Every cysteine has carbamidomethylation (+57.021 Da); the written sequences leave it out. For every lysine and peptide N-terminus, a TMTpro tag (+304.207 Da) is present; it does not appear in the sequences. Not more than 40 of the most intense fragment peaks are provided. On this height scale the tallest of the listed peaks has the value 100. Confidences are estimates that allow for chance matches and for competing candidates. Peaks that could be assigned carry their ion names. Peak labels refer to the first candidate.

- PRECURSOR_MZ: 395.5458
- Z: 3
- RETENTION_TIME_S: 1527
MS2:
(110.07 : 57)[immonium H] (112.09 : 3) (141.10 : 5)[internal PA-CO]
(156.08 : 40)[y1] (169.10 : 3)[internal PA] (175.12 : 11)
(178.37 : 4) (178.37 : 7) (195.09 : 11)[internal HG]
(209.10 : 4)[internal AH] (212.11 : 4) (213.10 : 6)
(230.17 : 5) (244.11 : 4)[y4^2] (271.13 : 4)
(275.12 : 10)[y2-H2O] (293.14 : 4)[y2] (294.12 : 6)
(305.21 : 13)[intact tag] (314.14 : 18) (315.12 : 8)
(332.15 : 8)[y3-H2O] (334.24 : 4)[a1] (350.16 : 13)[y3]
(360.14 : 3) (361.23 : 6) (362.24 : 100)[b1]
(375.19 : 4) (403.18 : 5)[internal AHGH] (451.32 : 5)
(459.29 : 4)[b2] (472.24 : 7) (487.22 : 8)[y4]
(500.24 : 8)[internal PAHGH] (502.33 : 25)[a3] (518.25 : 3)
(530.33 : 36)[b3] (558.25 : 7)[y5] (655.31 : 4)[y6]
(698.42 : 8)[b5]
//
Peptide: GPAPAHGHH - 0.99
Elemental formula: C46[13C]7H78N16[15N]2O13; Calculated monoisotopic mass: 1183.6171 Da; Bonds covered: 8 of 8; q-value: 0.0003; Protein's organism: Mus musculus; Order not fixed by the main ion series: none

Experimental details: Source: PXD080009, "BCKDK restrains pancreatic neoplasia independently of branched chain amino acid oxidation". Organism: Mus musculus. Sample conditions: material: pancreas tissue; extract: phosphopeptide enrichment (Fe-NTA). Protease for the digest: trypsin. These are HCD spectra acquired on Orbitrap Fusion Lumos.